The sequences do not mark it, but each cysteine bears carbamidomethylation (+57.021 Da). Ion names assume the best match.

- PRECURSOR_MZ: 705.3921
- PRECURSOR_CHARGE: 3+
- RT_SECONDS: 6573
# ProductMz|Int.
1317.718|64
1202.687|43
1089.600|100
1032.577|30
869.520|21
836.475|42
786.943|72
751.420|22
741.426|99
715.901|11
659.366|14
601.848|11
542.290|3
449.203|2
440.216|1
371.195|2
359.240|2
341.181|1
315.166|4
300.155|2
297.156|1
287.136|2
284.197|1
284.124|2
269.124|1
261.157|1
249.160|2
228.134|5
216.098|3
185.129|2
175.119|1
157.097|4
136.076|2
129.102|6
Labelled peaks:
  175.119 y1 +R
  359.240 y3 +AI
  741.426 y7
  869.520 y8 +K
  1032.577 y9 +Y
  1089.600 y10 +G
  1202.687 y11 +L
  601.848 y11++
  1317.718 y12 +D
  659.366 y12++
  715.901 y13++ +L
  751.420 y14++ +A
  786.943 y15++ +A
  836.475 y16++ +V
  157.097 b1 +[Carbamyl]-I
  228.134 b2 +A
  315.166 b3 +S
  542.290 b5 +QV
  297.156 b3-H2O
  129.102 a1
  185.129 int AL
  216.098 int SQ
  269.124 int ASQ-H2O
  287.136 int ASQ
  300.155 int ALD
  371.195 int AALD
  449.203 int DLGY
  136.076 imm(Y)
Suggested sequence: [Carbamyl]-IASQVAALDLGYKPGVEAIR
Est. probability: 85%
Modified residues: carbamylation on the N-terminus; Calculated mass: 2113.1532 Da; Precursor mass error: +0.6 ppm; Share of listed intensity explained: 98%; Bonds covered: 15 of 19; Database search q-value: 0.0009; Protein match: NADH-ubiquinone oxidoreductase 75 kDa subunit, mitochondrial (NDUFS1, P28331); Location: 519-538; Neutral mass: 2113.154 Da

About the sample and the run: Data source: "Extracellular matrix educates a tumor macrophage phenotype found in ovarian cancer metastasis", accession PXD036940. The sample was prepared from Homo sapiens. Sample conditions: clinical group: ovarian cancer metastasis; extract: ECM enrichment, urea solubilization, trypsin digest. Proteolysis: trypsin. Data acquired on Q Exactive.